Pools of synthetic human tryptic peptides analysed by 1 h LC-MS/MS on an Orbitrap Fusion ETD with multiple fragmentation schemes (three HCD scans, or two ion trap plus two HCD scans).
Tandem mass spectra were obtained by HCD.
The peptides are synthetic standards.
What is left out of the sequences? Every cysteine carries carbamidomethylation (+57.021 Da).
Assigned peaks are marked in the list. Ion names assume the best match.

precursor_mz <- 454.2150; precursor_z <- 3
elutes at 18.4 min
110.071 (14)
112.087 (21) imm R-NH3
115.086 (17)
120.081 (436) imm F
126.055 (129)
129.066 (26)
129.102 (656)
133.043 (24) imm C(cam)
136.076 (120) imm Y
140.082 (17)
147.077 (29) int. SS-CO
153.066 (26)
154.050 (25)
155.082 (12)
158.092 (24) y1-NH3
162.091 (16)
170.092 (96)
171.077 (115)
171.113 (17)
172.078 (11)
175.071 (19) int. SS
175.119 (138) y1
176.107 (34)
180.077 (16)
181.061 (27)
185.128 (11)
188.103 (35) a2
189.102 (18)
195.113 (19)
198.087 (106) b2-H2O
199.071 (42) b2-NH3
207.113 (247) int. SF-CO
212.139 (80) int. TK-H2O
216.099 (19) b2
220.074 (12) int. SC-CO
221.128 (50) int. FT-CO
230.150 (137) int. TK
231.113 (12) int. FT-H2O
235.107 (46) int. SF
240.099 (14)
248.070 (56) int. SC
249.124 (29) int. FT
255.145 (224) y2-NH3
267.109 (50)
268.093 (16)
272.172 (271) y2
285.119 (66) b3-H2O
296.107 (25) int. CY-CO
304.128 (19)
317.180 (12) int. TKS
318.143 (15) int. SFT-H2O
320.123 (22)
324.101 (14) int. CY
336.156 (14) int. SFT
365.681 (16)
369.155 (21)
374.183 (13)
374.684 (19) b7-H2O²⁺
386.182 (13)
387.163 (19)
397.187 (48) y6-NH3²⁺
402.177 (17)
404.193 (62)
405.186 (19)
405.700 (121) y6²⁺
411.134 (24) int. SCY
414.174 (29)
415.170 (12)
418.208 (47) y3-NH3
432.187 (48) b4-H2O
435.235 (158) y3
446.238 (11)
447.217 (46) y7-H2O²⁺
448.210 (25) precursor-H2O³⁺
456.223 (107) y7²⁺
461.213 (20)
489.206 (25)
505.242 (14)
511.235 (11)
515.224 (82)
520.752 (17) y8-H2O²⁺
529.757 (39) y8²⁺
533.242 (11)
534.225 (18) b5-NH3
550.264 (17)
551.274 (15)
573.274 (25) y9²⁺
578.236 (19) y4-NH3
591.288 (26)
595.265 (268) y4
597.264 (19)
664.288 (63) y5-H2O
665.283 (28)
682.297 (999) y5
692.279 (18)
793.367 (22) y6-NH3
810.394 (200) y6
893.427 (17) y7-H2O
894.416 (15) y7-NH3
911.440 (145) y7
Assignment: QSSFTKSCYPR
P(correct): 99%
Formula: C58H89N17O19S
Mass error: -0.7 ppm
Cleavages seen: 9 of 10
Observed mass: 1359.623 Da